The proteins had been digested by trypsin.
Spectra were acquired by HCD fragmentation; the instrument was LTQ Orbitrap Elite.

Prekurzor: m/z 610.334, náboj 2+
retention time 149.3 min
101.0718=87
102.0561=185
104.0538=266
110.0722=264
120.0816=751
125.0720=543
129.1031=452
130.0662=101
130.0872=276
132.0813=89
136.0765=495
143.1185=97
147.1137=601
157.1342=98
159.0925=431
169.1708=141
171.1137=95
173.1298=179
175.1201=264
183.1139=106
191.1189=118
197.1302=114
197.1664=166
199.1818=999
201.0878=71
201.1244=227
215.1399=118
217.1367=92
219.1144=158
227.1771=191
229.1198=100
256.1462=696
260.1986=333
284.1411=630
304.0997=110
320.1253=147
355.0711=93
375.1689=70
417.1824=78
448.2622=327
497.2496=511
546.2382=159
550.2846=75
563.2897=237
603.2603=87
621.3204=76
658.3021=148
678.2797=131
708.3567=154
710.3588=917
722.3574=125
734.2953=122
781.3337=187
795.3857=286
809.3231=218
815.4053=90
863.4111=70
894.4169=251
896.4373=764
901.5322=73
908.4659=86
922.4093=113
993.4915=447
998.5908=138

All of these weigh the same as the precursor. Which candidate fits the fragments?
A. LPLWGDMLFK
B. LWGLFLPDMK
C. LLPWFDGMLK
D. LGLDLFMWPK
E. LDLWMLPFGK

LLPWFDGMLK, labeled C. b and y ions with a match: 3 for A, 1 for B, 9 for C, 3 for D and 3 for E.

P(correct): 99%
What each peak is:
104.0538 → imm(M)
120.0816 → imm(F)
129.1031 → y1-H2O
130.0872 → y1-NH3
147.1137 → y1
159.0925 → imm(W)
199.1818 → a2
227.1771 → b2
256.1462 → internal PW-CO
260.1986 → y2
284.1411 → internal PW
304.0997 → internal DGM
320.1253 → internal FDG
417.1824 → internal DGML
448.2622 → y4
497.2496 → y8^2
546.2382 → internal PWFD
563.2897 → y5
603.2603 → internal PWFDG
710.3588 → y6
896.4373 → y7
993.4915 → y8